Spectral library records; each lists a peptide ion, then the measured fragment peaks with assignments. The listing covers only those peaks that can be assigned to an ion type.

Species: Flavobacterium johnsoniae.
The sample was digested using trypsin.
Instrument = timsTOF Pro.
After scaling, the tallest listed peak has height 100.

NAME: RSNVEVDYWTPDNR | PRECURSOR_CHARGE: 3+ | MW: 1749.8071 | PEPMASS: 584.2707
       M/Z  intensity assignment
--------------------------------
   251.129          6       y4++
   285.138          6   b5-NH3++
   289.161         10         y2
   293.647          9       b5++
   404.189          7         y3
   457.256         15         b4
   501.241        100         y4
   569.258          5     b5-NH3
   575.265          6       b9++
   578.273         22 precursor-H2O+++
   586.299         47         b5
   602.278         58         y5
   625.792          6      b10++
   770.363         10     y6-H2O
   771.348          3     y6-NH3
   782.386          5     b7-H2O
   783.353         11     b7-NH3
   788.368         63         y6
   800.383         41         b7
   951.426         11         y7
   963.460         36         b8
  1149.546         12         b9
Probability: 0.90